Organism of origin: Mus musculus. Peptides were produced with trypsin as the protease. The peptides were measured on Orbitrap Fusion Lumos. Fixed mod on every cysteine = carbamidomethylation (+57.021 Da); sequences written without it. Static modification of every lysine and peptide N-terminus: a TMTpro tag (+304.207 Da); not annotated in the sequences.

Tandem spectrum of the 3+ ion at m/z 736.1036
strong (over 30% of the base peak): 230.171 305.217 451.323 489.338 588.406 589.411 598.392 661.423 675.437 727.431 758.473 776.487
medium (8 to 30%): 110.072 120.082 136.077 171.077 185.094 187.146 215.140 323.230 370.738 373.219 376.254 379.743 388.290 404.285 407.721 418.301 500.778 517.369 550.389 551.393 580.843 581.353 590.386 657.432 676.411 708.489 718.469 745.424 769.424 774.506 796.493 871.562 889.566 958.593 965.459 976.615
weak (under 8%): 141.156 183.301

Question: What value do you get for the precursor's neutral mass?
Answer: 2205.289 Da; that is (m/z − 1.00728) times 3.

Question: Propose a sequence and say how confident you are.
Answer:
1. VLASTISTTSTIEFK: high, 99%

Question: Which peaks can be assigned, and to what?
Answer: 120.082 (imm. F) | 187.146 (int TI-CO) | 215.140 (int TI) | 305.217 (whole tag) | 404.285 (b1) | 451.323 (y1) | 517.369 (b2) | 588.406 (b3) | 598.392 (y2) | 657.432 (b4-H2O) | 675.437 (b4) | 727.431 (y3) | 758.473 (b5-H2O) | 776.487 (b5) | 871.562 (b6-H2O) | 889.566 (b6) | 958.593 (b7-H2O) | 976.615 (b7)

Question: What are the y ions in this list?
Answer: y1, y2 and y3.

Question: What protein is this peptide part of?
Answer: Regulation of nuclear pre-mRNA domain-containing protein 2 (Rprd2, Q6NXI6), residues 1015 to 1029.